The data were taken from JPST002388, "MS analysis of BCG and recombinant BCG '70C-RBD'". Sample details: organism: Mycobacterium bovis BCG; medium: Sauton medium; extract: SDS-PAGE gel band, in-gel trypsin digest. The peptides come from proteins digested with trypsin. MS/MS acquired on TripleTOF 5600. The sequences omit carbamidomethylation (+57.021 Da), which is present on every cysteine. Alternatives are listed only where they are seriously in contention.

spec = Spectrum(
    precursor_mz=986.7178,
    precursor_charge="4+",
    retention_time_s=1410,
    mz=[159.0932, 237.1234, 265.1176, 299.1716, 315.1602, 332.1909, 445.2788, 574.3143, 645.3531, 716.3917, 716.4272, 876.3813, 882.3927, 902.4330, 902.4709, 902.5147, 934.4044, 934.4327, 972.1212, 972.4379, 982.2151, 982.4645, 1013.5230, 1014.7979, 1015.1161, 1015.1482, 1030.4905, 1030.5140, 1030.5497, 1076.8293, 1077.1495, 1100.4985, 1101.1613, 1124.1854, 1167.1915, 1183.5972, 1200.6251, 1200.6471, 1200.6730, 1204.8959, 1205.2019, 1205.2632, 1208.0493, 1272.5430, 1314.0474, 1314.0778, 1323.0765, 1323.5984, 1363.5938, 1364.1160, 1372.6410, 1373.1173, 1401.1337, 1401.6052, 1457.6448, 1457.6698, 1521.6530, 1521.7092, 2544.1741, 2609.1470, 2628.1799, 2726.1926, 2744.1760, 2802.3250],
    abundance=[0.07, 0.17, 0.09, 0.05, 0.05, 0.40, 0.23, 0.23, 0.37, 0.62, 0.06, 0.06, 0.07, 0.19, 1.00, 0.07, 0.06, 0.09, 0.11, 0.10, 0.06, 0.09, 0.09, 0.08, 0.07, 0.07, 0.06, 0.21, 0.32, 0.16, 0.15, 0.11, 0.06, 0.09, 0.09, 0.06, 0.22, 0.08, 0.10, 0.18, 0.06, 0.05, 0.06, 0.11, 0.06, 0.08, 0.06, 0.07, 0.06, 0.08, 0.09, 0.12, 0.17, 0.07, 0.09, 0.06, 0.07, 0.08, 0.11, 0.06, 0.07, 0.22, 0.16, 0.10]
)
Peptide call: TYTAEQM[Oxidation]HQM[Oxidation]GAVNAVAEHAELETVGLQWAAEINAK
Match confidence: probable
Elemental formula: C169H263N47O58S2
Calculated monoisotopic mass: 3942.8517 Da
Precursor mass error: -2.4 ppm
Cleavages seen: 13 of 35
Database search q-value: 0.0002
Stretches of unproven order: T1-Y2, T3-L22, N34-K36
Peak labels: imm. W (159.09), a2+ (237.12), b2+ (265.12), int GLQ (299.17), y3-NH3+ (315.16), y3+ (332.19), y4+ (445.28), y5+ (574.31), y6+ (645.35), y7+ (716.39), b24+++ (882.39), y8+ (902.47), b26+++ (934.43), b27+++ (972.12), precursor-H2O++++ (982.22), precursor-NH3++++ (982.46), y9-NH3+ (1013.52), b28+++ (1014.80), b28+++ M+1 (1015.12), b28+++ M+1 (1015.15), y9+ (1030.51), b29+++ (1076.83), b29+++ M+1 (1077.15), b30+++ (1100.50), b31+++ (1124.19), b32+++ (1167.19), y11-NH3+ (1183.60), y11+ (1200.65), b33+++ (1204.90), b22++ (1208.05), b23++ (1272.54), b24-H2O++ (1314.08), b24++ (1323.08), b24++ M+1 (1323.60), b25-NH3++ (1364.12), b25++ (1372.64), b26++ (1401.13), b27++ (1457.67), b28++ (1521.71), b23+ (2544.17), b24-NH3+ (2628.18), b25-H2O+ (2726.19), b25+ (2744.18)